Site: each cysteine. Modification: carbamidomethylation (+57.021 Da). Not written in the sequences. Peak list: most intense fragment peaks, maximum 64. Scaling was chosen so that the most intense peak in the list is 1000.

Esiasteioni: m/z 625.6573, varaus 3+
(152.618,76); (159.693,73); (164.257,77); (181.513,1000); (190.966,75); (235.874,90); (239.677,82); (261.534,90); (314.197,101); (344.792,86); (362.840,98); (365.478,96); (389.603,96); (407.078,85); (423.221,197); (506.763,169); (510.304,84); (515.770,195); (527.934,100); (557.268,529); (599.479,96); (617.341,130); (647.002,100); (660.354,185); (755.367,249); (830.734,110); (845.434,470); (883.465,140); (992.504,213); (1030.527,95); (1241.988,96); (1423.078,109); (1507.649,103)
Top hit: DGRIDPTKFPMLGNWK (highly likely)
Modified residues: none; Molecular formula: C85H131N23O23S; Theoretical neutral mass: 1873.9509 Da; Matched intensity: 43%; Cleavages seen: 5 of 15; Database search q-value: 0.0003; From protein: Ubiquitin-conjugating enzyme E2 isoform (UBCX, Q8VZX3); Position in protein: 91-106; Taxon: Chlamydomonas reinhardtii; Precursor neutral mass: 1873.950 Da; Residues whose order the peaks leave open: D1-D5, P6-T7, P10-M11, L12-K16
Assigned peaks:
557.268: b5
845.434: y7
755.367: b7
992.504: y8
423.221: y7++
515.770: b9++
506.763: b9-H2O++
883.465: b8
617.341: y5
1030.527: b9

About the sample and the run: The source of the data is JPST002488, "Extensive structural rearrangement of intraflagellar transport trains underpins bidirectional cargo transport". organism=Chlamydomonas reinhardtii. Experimental condition: strain: CC-4422 (dhc1b-3, mt+); genotype: dhc1b-3 temperature-sensitive dynein-2 heavy chain mutant; material: cilia; treatment: 34 °C for 10 hours, in situ DSSO cross-linking; medium: Tris-acetate-phosphate (TAP); extract: DSSO cross-linked peptides, size exclusion chromatography fraction; fraction: SEC B12. Protease used: trypsin. The spectra were recorded on Orbitrap Eclipse.